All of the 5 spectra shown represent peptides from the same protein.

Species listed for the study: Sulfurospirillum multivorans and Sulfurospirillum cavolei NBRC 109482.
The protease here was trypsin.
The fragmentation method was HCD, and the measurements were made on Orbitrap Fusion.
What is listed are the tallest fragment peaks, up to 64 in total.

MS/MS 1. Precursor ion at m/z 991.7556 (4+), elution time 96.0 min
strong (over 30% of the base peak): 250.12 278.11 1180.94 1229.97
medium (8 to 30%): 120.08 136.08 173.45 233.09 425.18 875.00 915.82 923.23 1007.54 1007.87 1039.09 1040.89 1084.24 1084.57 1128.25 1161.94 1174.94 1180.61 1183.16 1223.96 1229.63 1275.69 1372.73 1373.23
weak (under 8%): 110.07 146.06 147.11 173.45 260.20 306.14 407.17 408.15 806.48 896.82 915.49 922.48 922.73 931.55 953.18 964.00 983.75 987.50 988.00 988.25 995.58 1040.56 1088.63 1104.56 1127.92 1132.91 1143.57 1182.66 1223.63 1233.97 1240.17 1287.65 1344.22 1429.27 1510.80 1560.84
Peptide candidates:
#1 NYFGTMMVYLGHADGMVSGAIHTTQETIRPALQIIK (0.99)
Peak identities: imm H 110.07, imm F 120.08, imm Y 136.08, y1+ 147.11, a2+ 250.12, y2+ 260.20, b2+ 278.11, FGT internal 306.14, b3-H2O+ 407.17, b3-NH3+ 408.15, b3+ 425.18, y14++ 806.48, y15++ 875.00, y26+++ 915.49, y26+++ M+1 915.82, y34++++ 922.48, y34++++ M+1 922.73, y16++ 931.55, y27+++ 953.18, p-NH3++++ 987.50, y18++ 995.58, y28+++ 1007.54, y28+++ M+1 1007.87, y19++ 1039.09, y29+++ 1040.56, y29+++ M+1 1040.89, y30+++ 1084.24, y30+++ M+1 1084.57, y20++ 1088.63, y31+++ 1127.92, y31+++ M+1 1128.25, y33+++ 1180.61, y33+++ M+1 1180.94, y22++ 1182.66, y22++ M+1 1183.16, y34+++ 1229.63, y34+++ M+1 1229.97, y23++ 1240.17, y24++ 1275.69, y25++ 1344.22, y26++ 1372.73, y26++ M+1 1373.23, y27++ 1429.27, y28++ 1510.80

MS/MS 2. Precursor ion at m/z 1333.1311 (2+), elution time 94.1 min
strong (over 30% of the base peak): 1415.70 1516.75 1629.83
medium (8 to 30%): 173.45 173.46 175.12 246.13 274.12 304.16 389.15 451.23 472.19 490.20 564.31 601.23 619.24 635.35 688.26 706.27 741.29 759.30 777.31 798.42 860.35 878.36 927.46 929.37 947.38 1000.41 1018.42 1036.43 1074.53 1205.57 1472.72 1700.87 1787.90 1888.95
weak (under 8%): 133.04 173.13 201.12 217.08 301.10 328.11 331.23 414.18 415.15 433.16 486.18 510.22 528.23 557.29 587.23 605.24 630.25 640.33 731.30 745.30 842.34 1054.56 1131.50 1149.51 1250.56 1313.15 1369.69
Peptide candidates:
#1 C[+57.0215]IDTESATSAITPIMFEYALFER (0.99)
Peak identities: a1+ 133.04, y1+ 175.12, DT internal 217.08, a2+ 246.13, b2+ 274.12, y2+ 304.16, b3+ 389.15, DTES internal 433.16, y3+ 451.23, b4-H2O+ 472.19, b4+ 490.20, y4+ 564.31, b5-H2O+ 601.23, b5+ 619.24, y5+ 635.35, b6-H2O+ 688.26, b6+ 706.27, b7-H2O+ 759.30, b7+ 777.31, y6+ 798.42, b8-H2O+ 860.35, b8+ 878.36, y7+ 927.46, b9-H2O+ 947.38, b10-H2O+ 1018.42, b10+ 1036.43, y8+ 1074.53, b11-H2O+ 1131.50, b11+ 1149.51, y9+ 1205.57, b12+ 1250.56, y11+ 1415.70, y12+ 1516.75, y13+ 1629.83, y14+ 1700.87, y15+ 1787.90, y16+ 1888.95

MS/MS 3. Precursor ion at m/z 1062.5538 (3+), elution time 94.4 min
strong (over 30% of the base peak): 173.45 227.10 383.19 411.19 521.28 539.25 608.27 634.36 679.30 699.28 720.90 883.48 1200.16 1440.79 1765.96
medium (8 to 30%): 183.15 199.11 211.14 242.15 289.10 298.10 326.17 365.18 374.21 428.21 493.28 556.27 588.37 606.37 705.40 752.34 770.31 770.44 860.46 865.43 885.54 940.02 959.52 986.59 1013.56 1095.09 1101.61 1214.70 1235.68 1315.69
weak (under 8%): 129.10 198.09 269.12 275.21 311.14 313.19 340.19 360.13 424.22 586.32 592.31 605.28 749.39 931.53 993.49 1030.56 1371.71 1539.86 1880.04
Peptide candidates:
#1 QDALQC[+57.0215]APLYFLPEVPELDTPTVAEIKK (0.99)
Peak identities: y1-H2O+ 129.10, PL-CO internal 183.15, TP internal 199.11, PL internal 211.14, PE internal 227.10, LQ internal 242.15, y2+ 275.21, QC[+57.0215] internal 289.10, b3-NH3+ 298.10, YF internal 311.14, ALQ internal 313.19, PEV internal 326.17, LPE internal 340.19, QC[+57.0215]A internal 360.13, PLY internal 374.21, b4-NH3+ 411.19, LYF internal 424.22, b4+ 428.21, PLYF internal 521.28, b5-NH3+ 539.25, b5+ 556.27, y5+ 588.37, PLYFL internal 634.36, b6-NH3+ 699.28, y13++ 720.90, b7-NH3+ 770.31, y14++ 770.44, y16++ 883.48, y8+ 885.54, y17++ 940.02, y9+ 986.59, y18++ 1013.56, y19++ 1095.09, y10+ 1101.61, y21++ 1200.16, y11+ 1214.70, y22++ 1235.68, y23++ 1315.69, y13+ 1440.79, y14+ 1539.86, y16+ 1765.96

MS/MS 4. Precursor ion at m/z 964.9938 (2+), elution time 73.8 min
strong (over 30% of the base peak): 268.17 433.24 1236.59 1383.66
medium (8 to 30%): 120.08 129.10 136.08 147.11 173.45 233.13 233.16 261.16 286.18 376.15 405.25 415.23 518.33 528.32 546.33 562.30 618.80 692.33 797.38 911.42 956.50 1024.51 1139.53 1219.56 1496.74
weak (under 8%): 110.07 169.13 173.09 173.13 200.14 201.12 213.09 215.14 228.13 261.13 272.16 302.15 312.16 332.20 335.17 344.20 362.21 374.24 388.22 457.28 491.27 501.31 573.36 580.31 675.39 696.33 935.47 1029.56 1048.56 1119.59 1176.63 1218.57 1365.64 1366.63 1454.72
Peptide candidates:
#1 ATIFIFPDLNTGNNTYK (0.99)
Peak identities: imm F 120.08, y1-H2O+ 129.10, imm Y 136.08, y1+ 147.11, b2+ 173.09, LN-CO internal 200.14, PD internal 213.09, TI internal 215.14, LN internal 228.13, IF-CO internal 233.16, IF internal 261.16, b3-H2O+ 268.17, b3+ 286.18, TIF-H2O internal 344.20, TIF internal 362.21, IFI internal 374.24, a4+ 405.25, b4-H2O+ 415.23, b4+ 433.24, a5+ 518.33, b5-H2O+ 528.32, b5+ 546.33, y11++ 618.80, b6-H2O+ 675.39, y12++ 692.33, y6+ 696.33, y7+ 797.38, y8+ 911.42, y9+ 1024.51, y10+ 1139.53, y11-H2O+ 1218.57, y11-NH3+ 1219.56, y11+ 1236.59, y12-H2O+ 1365.64, y12-NH3+ 1366.63, y12+ 1383.66, y13+ 1496.74

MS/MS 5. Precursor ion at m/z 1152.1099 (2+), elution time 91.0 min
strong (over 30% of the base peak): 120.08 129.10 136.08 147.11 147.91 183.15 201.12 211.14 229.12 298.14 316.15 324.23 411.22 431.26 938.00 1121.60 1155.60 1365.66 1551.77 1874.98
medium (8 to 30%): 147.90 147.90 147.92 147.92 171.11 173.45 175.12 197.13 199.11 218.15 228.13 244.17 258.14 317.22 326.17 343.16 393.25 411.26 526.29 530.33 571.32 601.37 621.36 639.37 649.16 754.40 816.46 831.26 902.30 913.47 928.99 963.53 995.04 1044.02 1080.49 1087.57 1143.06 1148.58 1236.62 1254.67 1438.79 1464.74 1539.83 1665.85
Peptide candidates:
#1 DLSIPILSVEDGTFNTAVNVAK (0.99)
Peak identities: imm F 120.08, y1-H2O+ 129.10, y1+ 147.11, AV internal 171.11, IP-CO internal 183.15, a2+ 201.12, IP internal 211.14, y2+ 218.15, b2+ 229.12, b3-H2O+ 298.14, b3+ 316.15, y3+ 317.22, IPI internal 324.23, b4-H2O+ 411.22, LSIP internal 411.26, y4+ 431.26, b5+ 526.29, y5+ 530.33, y6+ 601.37, b6-H2O+ 621.36, b6+ 639.37, y8+ 816.46, y18-H2O++ 928.99, y18++ 938.00, y9+ 963.53, y11+ 1121.60, y12+ 1236.62, y13+ 1365.66, y14+ 1464.74, y15+ 1551.77, y18+ 1874.98

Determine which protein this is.
Phosphate acetyltransferase (pta, A0AA86DY27, Sulfurospirillum multivorans).

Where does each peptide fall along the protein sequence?
QDALQCAPLYFLPEVPELDTPTVAEIKK (190-217), DLSIPILSVEDGTFNTAVNVAK (307-328), CIDTESATSAITPIMFEYALFER (360-382), NYFGTMMVYLGHADGMVSGAIHTTQETIRPALQIIK (478-513), ATIFIFPDLNTGNNTYK (633-649).

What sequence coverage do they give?
covered=126; length=702 residues; coverage=18%